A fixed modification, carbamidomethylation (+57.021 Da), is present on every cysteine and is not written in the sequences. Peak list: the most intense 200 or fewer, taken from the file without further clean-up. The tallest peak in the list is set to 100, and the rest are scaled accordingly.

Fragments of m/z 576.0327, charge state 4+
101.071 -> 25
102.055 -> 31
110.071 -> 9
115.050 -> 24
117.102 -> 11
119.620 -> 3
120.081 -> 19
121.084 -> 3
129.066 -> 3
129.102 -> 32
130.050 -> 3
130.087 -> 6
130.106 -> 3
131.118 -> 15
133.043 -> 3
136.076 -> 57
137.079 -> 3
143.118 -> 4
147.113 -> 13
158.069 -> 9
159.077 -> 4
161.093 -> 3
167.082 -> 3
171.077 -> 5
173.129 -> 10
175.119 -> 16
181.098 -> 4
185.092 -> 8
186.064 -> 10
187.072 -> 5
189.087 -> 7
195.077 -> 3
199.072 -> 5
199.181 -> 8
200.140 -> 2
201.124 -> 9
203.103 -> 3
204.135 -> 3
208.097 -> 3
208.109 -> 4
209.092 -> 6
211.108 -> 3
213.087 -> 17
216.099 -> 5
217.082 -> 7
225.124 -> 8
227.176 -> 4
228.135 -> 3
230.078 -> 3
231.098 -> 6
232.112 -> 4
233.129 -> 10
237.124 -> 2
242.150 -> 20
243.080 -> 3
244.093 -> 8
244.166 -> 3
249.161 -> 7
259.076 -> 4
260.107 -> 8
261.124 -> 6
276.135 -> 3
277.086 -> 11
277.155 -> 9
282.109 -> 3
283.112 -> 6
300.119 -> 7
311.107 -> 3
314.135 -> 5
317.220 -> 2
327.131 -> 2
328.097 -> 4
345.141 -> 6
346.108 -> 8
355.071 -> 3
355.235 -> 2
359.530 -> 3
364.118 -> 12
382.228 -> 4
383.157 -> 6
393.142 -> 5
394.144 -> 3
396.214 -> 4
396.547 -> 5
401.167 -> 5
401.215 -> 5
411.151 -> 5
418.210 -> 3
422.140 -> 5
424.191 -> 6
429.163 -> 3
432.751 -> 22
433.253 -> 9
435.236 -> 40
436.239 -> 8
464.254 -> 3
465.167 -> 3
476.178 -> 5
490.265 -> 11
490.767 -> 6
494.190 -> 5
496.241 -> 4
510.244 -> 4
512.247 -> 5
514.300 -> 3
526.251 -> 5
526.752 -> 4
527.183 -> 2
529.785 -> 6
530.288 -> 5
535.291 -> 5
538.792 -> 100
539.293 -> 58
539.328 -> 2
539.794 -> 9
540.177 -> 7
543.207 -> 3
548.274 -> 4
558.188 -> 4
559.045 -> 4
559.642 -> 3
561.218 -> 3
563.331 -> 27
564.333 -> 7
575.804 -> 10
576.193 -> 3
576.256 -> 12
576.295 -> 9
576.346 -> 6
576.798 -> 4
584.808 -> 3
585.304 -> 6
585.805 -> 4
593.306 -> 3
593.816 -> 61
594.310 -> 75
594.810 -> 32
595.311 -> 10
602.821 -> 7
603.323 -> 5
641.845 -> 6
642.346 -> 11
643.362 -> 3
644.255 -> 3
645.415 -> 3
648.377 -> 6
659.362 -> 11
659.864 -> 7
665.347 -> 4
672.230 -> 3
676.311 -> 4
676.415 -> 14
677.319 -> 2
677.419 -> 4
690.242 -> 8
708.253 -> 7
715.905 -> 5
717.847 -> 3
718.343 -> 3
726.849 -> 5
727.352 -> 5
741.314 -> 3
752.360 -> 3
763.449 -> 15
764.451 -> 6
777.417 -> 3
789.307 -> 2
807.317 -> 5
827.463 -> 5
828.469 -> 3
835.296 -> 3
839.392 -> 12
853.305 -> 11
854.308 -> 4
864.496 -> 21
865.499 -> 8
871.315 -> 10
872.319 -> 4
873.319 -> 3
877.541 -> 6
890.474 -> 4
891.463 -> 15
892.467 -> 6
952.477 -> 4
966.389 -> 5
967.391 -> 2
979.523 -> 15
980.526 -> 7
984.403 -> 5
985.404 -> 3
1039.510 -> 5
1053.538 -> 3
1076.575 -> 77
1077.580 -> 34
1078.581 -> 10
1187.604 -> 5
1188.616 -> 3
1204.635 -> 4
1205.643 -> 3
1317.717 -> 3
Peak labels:
y1+ +R 175.119
y3+ +PY 435.236
y4+ +K 563.331
y5+ +I 676.415
y6+ +S 763.449
y6++ 382.228
y7+ +T 864.496
y7++ 432.751
y8+ +D 979.523
y8++ 490.265
y9+ +P 1076.575
y9++ 538.792
y9+++ 359.530
y10+ +Q 1204.635
y10++ 602.821
y11+ +I 1317.717
y11++ 659.362
y12++ +L 715.905
b2+ +GG 115.050
b3+ +E 244.093
b4+ +T 345.141
b6+ +SE 561.218
b7+ +M[+15.9949] 708.253
b8+ +Y 871.315
b9+ +L 984.403
y3-NH3+ 418.210
y9-H2O++ 529.785
y10-NH3+ 1187.604
y10-H2O++ 593.816
y10-NH3++ 594.310
b4-H2O+ 327.131
b6-H2O+ 543.207
b7-CH4SO+ 644.255
b7-H2O+ 690.242
b8-CH4SO+ 807.317
b8-H2O+ 853.305
b9-H2O+ 966.389
a3+ 216.099
internal GE-CO 159.077
internal TS-CO 161.093
internal TS-H2O 171.077
internal SI-CO 173.129
internal PD-CO 185.092
internal GE 187.072
internal TS 189.087
internal SE-H2O 199.072
internal LI-CO 199.181
internal SI 201.124
internal ET-CO 203.103
internal PD 213.087
internal SE 217.082
internal LI 227.176
internal ET 231.098
internal PY-CO 233.129
internal IQ 242.150
internal YL-CO 249.161
internal EM[+15.9949]-H2O 259.076
internal PY 261.124
internal EM[+15.9949] 277.086
internal YL 277.155
internal M[+15.9949]Y-CO 283.112
internal M[+15.9949]Y 311.107
internal PDT 314.135
internal SEM[+15.9949]-H2O 346.108
internal LIQ 355.235
internal SEM[+15.9949] 364.118
internal PDTS 401.167
internal M[+15.9949]YL 424.191
internal TSEM[+15.9949] 465.167
internal SEM[+15.9949]Y 527.183
internal PDTSIK 642.346
imm Q 101.071
imm E 102.055
imm Y 136.076
imm Y isotope 137.079
y7++ isotope 433.253
y3+ isotope 436.239
y8++ isotope 490.767
y9-H2O++ isotope 530.288
y9++ isotope 539.293
y9++ 2nd isotope 539.794
y4+ isotope 564.333
y10-NH3++ isotope 594.810
y10-NH3++ 2nd isotope 595.311
y10++ isotope 603.323
y11++ isotope 659.864
y5+ isotope 677.419
y6+ isotope 764.451
b8-H2O+ isotope 854.308
y7+ isotope 865.499
b8+ isotope 872.319
b8+ 2nd isotope 873.319
b9-H2O+ isotope 967.391
y8+ isotope 980.526
b9+ isotope 985.404
y9+ isotope 1077.580
y9+ 2nd isotope 1078.581
y10-NH3+ isotope 1188.616
y10+ isotope 1205.643
ID: GGETSEM[+15.9949]YLIQPDTSIKPYR
How sure: very strong
Precursor mass error: +1.0 ppm; Explained intensity: 70%; Source protein: Fibrinogen beta chain (Fgb, Q8K0E8); Residues: 238-257; Protein's organism: Mus musculus; Order taken from the database: S5-E6, P18-Y19

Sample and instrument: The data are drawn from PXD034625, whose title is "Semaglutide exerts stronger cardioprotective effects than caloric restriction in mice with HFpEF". The sample derives from Mus musculus. The sample: material: blood plasma. The digest was prepared with trypsin. Spectra were acquired by HCD fragmentation.